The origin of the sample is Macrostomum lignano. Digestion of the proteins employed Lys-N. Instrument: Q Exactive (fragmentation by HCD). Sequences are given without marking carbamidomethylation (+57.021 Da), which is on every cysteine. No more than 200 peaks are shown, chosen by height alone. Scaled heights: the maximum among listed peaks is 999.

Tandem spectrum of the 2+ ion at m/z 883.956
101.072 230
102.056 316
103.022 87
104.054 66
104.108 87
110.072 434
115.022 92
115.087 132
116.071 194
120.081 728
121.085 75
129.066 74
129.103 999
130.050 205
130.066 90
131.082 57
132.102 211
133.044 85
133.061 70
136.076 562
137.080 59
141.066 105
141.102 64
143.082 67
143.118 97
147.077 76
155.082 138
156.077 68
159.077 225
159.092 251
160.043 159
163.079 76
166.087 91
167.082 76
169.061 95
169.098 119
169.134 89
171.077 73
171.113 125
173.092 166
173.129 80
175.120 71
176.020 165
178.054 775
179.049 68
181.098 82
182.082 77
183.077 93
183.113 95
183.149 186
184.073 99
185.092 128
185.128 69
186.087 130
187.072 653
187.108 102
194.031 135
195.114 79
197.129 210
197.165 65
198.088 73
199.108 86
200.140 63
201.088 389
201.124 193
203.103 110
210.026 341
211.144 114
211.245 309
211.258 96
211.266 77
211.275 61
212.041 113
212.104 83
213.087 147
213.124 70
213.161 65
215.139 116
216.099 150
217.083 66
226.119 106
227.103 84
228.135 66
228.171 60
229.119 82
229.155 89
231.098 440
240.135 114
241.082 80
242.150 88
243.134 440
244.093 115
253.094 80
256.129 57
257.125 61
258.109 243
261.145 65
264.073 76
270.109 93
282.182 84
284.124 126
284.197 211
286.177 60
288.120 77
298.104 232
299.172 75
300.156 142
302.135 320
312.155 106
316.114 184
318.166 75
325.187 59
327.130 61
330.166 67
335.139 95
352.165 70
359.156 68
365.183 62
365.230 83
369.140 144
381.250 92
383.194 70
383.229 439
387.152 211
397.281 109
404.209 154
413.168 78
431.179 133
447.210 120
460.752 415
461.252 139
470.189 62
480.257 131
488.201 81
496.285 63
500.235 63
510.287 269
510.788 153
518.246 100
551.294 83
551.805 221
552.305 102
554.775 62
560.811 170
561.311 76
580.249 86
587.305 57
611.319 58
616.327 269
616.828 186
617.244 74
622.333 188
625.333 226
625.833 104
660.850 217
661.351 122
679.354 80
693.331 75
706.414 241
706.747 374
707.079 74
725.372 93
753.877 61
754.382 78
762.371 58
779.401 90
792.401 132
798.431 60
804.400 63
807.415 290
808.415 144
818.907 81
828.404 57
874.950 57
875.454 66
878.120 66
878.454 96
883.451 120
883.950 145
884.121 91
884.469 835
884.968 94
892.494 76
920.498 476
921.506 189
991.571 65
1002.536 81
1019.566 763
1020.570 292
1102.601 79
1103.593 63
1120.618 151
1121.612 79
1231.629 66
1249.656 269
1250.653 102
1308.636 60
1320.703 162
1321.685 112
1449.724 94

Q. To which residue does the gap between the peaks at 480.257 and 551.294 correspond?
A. Delta = 71.037; match: alanine (A) (residue mass 71.037).

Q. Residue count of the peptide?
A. 17 amino acid residues.

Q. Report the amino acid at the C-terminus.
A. That is leucine or isoleucine (L/I).

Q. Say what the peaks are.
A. y1 +L (132.102), y2 +E (261.145), y3 +G (318.166), y4 +E (447.210), y5 +A (518.246), b2 +KV (228.171), b3 +H (365.230), b4 +D (480.257), b5 +A (551.294), b6 +A (622.333), b7 +G (679.354), b8 +Q (807.415), b8++ (404.209), b9 +L (920.498), b9++ (460.752), b10 +V (1019.566), b10++ (510.287), b11 +T (1120.618), b11++ (560.811), b12 +E (1249.656), b12++ (625.333), b13 +A (1320.703), b13++ (660.850), b14 +E (1449.724), b14++ (725.372), b15++ +G (753.877), y2-H2O (243.134), y3-H2O (300.156), y5-H2O (500.235), b2-NH3 (211.144), b10-NH3 (1002.536), b11-H2O (1102.601), b11-H2O++ (551.805), b12-H2O++ (616.327), a10 (991.571), p-H2O++ (874.950), p++ (883.950), int(AGQ) (257.125), int(DAA) (258.109), int(TEA-H2O) (284.124), int(EGE-H2O) (298.104), int(GQL) (299.172), int(TEA) (302.135), int(VTE-H2O) (312.155), int(EGE) (316.114), int(VTE) (330.166), int(VHD) (352.165), int(EAEG) (387.152), int(TEAE) (431.179), imm(Q) (101.072), imm(E) (102.056), imm(H) (110.072), b9++ isotope (461.252), b10++ isotope (510.788), b11-H2O++ isotope (552.305), b11++ isotope (561.311), b12-H2O++ isotope (616.828), b12++ isotope (625.833), b13++ isotope (661.351), b15++ isotope (754.382), b8 isotope (808.415), p-H2O++ isotope (875.454), b9 isotope (921.506), b10 isotope (1020.570), b11 isotope (1121.612), b12 isotope (1250.653)

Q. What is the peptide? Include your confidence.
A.
  KVHDAAGQLVTEAEGEL (very strong)

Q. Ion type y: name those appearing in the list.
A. y1, y2, y3, y4 and y5.

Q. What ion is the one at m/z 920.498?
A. m/z 920.498 is identified as b9, representing the first 9 residues (KVHDAAGQL), charge 1+.

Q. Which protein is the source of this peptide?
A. Uncharacterized protein (BOX15_Mlig010854g1, A0A267G8C8), residues 156 to 172.

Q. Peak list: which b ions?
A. b2, b3, b4, b5, b6, b7, b8, b9, b10, b11, b12, b13, b14 and b15.